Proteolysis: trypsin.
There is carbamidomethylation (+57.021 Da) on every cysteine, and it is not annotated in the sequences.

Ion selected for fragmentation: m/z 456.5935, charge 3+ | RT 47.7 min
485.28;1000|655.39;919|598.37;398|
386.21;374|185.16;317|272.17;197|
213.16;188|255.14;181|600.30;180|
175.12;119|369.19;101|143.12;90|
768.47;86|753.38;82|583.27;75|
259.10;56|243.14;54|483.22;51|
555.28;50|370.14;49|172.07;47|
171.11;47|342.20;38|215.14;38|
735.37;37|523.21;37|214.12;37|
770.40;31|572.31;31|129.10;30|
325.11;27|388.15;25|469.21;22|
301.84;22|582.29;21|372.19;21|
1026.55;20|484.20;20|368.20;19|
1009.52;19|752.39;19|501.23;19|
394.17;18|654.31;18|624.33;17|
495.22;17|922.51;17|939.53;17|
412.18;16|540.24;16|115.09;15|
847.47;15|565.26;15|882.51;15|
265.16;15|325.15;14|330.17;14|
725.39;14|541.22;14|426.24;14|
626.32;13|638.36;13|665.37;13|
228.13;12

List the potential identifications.
VLESGNLGLVNPR
Confidence: confident, 99%
Alternatives: nothing close

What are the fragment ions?
- y4, 485.28
- y6, 655.39
- y5, 598.37
- y3, 386.21
- a2, 185.16
- y2, 272.17
- b2, 213.16
- y2-17, 255.14
- b6, 600.30
- y1, 175.12
- y3-17, 369.19
- LG-28 internal, 143.12
- y7, 768.47
- b8-17, 753.38
- b6-17, 583.27
- SGN internal, 259.10
- GN internal, 172.07
- LG internal, 171.11
- b3, 342.20
- VN internal, 214.12
- b8, 770.40
- a6, 572.31
- ESGN internal, 388.15
- b6-18, 582.29
- SGNL internal, 372.19
- y3-18, 368.20
- b8-18, 752.39
- y9-17, 922.51
- y9, 939.53
- y8, 882.51
- LES internal, 330.17
- y6-17, 638.36
- NL internal, 228.13